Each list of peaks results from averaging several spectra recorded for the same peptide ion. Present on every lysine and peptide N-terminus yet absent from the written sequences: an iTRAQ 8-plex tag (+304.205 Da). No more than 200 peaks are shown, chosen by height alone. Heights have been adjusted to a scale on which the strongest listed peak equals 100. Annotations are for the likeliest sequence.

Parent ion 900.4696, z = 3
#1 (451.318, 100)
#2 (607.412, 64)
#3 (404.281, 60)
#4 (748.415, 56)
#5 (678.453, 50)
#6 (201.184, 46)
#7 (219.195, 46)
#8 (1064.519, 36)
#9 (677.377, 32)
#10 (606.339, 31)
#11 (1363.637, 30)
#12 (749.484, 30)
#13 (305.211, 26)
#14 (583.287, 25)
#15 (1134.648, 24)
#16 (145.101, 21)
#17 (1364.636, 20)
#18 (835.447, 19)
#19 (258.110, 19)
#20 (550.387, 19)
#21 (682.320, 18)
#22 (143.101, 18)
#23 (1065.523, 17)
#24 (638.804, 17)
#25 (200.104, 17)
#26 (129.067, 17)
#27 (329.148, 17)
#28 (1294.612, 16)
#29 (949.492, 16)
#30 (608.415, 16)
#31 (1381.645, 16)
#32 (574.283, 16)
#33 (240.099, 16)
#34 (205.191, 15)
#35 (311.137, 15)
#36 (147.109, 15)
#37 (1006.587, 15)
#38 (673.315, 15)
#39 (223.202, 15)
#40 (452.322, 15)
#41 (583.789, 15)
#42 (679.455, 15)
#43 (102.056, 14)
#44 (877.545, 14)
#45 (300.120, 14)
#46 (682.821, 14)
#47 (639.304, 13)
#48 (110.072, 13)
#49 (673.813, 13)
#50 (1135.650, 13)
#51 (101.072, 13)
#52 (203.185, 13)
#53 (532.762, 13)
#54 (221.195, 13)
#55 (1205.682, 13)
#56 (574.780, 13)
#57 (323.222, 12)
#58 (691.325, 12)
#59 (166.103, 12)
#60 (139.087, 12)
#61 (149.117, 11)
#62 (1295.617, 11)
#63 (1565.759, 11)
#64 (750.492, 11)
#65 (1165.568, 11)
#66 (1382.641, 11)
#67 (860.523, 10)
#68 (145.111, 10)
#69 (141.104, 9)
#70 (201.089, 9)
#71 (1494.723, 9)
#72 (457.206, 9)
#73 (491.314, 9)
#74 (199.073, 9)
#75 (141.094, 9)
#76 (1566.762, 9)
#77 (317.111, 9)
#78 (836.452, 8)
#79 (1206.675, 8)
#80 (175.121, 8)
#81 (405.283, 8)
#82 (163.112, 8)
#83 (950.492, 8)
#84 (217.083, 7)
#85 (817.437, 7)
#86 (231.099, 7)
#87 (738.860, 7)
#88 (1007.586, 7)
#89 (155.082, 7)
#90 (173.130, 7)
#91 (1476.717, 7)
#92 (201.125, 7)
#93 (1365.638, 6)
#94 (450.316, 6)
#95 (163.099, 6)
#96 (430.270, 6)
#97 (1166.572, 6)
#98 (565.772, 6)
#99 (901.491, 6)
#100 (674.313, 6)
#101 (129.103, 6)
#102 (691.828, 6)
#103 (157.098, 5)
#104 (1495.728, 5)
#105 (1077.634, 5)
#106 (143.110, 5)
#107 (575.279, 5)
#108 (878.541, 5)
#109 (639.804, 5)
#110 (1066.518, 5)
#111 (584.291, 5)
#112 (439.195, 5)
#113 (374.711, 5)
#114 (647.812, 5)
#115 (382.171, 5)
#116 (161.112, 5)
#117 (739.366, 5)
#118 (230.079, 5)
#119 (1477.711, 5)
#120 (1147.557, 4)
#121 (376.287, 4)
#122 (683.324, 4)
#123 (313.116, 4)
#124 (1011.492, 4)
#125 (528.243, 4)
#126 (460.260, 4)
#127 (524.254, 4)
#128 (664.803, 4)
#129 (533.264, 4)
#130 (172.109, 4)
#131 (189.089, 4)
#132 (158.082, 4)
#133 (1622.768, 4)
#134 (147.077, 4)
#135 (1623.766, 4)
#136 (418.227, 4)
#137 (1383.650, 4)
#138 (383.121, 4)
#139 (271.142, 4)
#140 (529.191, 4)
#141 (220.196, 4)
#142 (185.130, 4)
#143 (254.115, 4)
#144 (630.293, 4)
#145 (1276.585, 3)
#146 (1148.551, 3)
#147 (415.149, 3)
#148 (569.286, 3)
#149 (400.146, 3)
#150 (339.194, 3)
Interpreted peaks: immonium Q 101.07; immonium E 102.06; internal AG 129.07; internal GV-CO 129.10; internal GV 157.10; internal QA-CO 172.11; internal SL-CO 173.13; internal LA 185.13; internal DT-CO 189.09; internal DT-H2O 199.07; internal QA 200.10; internal AE 201.09; internal SL 201.13; internal DT 217.08; internal ND 230.08; internal TE 231.10; internal EQ-H2O 240.10; internal EQ 258.11; internal QAA 271.14; cleaved tag 305.21; internal AEQ-H2O 311.14; internal SND 317.11; internal AEQ 329.15; a1 376.29; b1 404.28; b1 M+1 405.28; y1 451.32; y1 M+1 452.32; b2 491.31; y2 550.39; b3 606.34; y3 607.41; y3 M+1 608.42; b4 677.38; y4 678.45; y4 M+1 679.46; b5 748.42; y5 749.48; y5 M+1 750.49; b6-H2O 817.44; b6 835.45; b6 M+1 836.45; y6-NH3 860.52; y6 877.55; y6 M+1 878.54; b7 949.49; b7 M+1 950.49; y7 1006.59; y7 M+1 1007.59; b8 1064.52; b8 M+1 1065.52; b8 M+2 1066.52; y8 1077.63; y9 1134.65; y9 M+1 1135.65; b9-H2O 1147.56; b9-H2O M+1 1148.55; b9 1165.57; b9 M+1 1166.57; y10 1205.68; y10 M+1 1206.68; b10-H2O 1276.59; b10 1294.61; b10 M+1 1295.62; b11-H2O 1363.64; b11-H2O M+1 1364.64; b11-H2O M+2 1365.64; b11 1381.65; b11 M+1 1382.64; b11 M+2 1383.65; b12-H2O 1476.72; b12-H2O M+1 1477.71; b12 1494.72; b12 M+1 1495.73; b13 1565.76; b13 M+1 1566.76; b14 1622.77; b14 M+1 1623.77
Peptide matches:
1. VSDAASNDTESLAGAEQAAGVK, probability 99%
PTMs: only the fixed ones | Elemental formula: C98[13C]14H187N31[15N]2O43 | Calculated mass: 2698.3871 Da | Matched intensity: 63% | Bond coverage: 21 of 21 | Protein: Periplasmic chaperone PpiD (ppiD, P0ADY1) | Location: 391-412 | Species: Escherichia coli

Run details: The sample material stems from Escherichia coli. Fragmentation = HCD.